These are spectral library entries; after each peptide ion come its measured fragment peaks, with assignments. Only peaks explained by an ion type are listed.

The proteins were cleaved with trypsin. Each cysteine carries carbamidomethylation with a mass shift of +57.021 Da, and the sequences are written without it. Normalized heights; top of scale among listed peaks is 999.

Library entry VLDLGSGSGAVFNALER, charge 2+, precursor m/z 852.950
120.080 <55> "Imm-F"
171.112 <41> "internal LG"
175.119 <266> "y1"
185.165 <417> "a2"
201.124 <213> "internal LD-28"
213.159 <371> "b2"
228.135 <60> "internal GAV"
229.118 <92> "internal LD"
286.140 <73> "internal DLG"
304.161 <70> "y2"
328.187 <949> "b3"
488.286 <67> "y4"
602.327 <108> "y5"
749.394 <378> "y6"
848.455 <380> "y7"
919.502 <94> "y8"
1063.550 <249> "y10"
1120.568 <706> "y11"
1207.596 <470> "y12"
1247.602 <77> "y13-17"
1264.627 <999> "y13"
1377.700 <107> "y14"
1378.709 <116> "y14 iso1"
1492.729 <224> "y15"
1493.745 <253> "y15 iso1"
Probability correct: 99%

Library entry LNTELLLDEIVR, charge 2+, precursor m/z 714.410
102.055 <79> "Imm-E"
175.119 <311> "y1"
198.088 <119> "internal NT-18"
199.181 <76> "internal LL-28"
200.139 <110> "a2"
203.103 <43> "internal TE-28"
211.108 <225> "b2-17"
213.087 <91> "internal TE-18"
215.139 <72> "internal EL-28"
216.098 <252> "internal NT"
227.175 <80> "internal LL"
228.134 <596> "b2"
229.118 <37> "internal LD"
231.098 <244> "internal TE"
243.133 <134> "internal EL"
274.187 <105> "y2"
311.172 <153> "b3-18"
312.155 <41> "b3-17"
326.171 <113> "internal TEL-18"
327.131 <93> "internal NTE-18"
329.182 <215> "b3"
344.182 <146> "internal TEL"
345.140 <39> "internal NTE"
387.270 <132> "y3"
440.212 <174> "b4-18"
441.196 <138> "b4-17"
457.269 <34> "internal TELL"
458.224 <201> "b4"
498.305 <30> "y4-18"
516.315 <466> "y4"
553.298 <88> "b5-18"
571.310 <91> "b5"
631.341 <575> "y5"
744.425 <805> "y6"
857.509 <999> "y7"
970.594 <719> "y8"
1099.634 <230> "y9"
1200.684 <437> "y10"
Probability correct: 99%

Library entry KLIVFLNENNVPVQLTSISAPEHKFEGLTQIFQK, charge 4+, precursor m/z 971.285
275.172 <93> "y2"
276.135 <46> "internal FQ"
325.188 <999> "internal PVQ"
337.264 <43> "b3-18"
355.270 <183> "b3"
422.240 <427> "y3"
438.270 <236> "internal PVQL"
454.339 <412> "b4"
472.177 <53> "internal NENN"
492.256 <52> "internal PEHK"
535.324 <98> "y4"
539.317 <175> "internal PVQLT"
593.327 <46> "b10(2+)"
601.407 <235> "b5"
714.492 <268> "b6"
764.428 <83> "y6"
828.528 <78> "b7"
934.533 <245> "y8"
957.583 <167> "b8"
1063.580 <164> "y9"
1071.619 <184> "b9"
1081.061 <83> "y19(2+)"
1137.601 <93> "y20(2+)"
1185.671 <526> "b10"
1210.649 <152> "y10"
1267.721 <82> "b11-17"
1284.729 <854> "b11"
1299.709 <246> "y23(2+)"
1338.739 <77> "y11"
1475.802 <70> "y12"
1701.885 <297> "y14"
1702.899 <368> "y14 iso1"
1859.972 <77> "y16"
Probability correct: 99%

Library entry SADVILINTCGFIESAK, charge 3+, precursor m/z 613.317
129.102 <812> "y1-18"
131.082 <999> "a2"
147.113 <769> "y1"
159.076 <800> "b2"
201.125 <172> "y2-17"
274.103 <724> "b3"
328.189 <297> "internal DVI"
373.172 <328> "b4"
486.256 <232> "b5"
547.312 <221> "y5"
751.398 <692> "y7"
911.427 <222> "y8"
Probability correct: 99%